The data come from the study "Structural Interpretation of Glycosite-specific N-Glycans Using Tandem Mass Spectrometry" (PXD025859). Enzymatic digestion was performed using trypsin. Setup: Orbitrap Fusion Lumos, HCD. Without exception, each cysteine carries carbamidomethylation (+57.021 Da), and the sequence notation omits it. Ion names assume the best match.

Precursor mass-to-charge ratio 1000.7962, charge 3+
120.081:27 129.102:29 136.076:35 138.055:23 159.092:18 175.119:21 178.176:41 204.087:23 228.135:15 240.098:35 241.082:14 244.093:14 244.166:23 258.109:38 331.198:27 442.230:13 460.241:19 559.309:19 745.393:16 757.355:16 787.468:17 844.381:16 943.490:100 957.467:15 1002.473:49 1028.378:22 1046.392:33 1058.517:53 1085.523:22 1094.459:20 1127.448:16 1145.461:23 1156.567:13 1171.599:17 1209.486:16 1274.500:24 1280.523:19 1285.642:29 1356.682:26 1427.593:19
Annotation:
y(2) +PK: 244.166
y(3) +S: 331.198
y(4) +E: 460.241
y(5) +V: 559.309
y(6) +W: 745.393
y(8) +PT: 943.490
y(9) +D: 1058.517
y(10) +L: 1171.599
y(11) +N: 1285.642
y(12) +A: 1356.682
b(2) +EN: 244.093
b(9): 1046.392
b(10) +V: 1145.461
b(11) +E: 1274.500
y(1)-H2O: 129.102
y(4)-H2O: 442.230
b(9)-H2O: 1028.378
b(10)-H2O: 1127.448
int NL: 228.135
int EQ-H2O: 240.098
int EQ: 258.109
W immonium: 159.092
Best hit: ENAEKDEDDVEQELANLDPTWVESPK (high, 99%)
Modified residues: none
Calculated mass: 2999.3520 Da
Error: +4.9 ppm
Matched intensity: 60%
Backbone bonds with an ion: 14 of 25
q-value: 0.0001
From protein: SRSF protein kinase 2 (Srpk2, O54781)
Measured neutral mass: 2999.367 Da
Residues the ladder does not order: E1-N2, A3-D9, Q12-L14, P19-T20, P25-K26
Further peaks fit a co-eluting peptide: RQDLEDSLQAQQYFADANEAESWMR (3+, m/z 1001.12): y(1) 175.119, b(7) 844.381, b(8) 957.467, b(9) 1085.523, b(10) 1156.567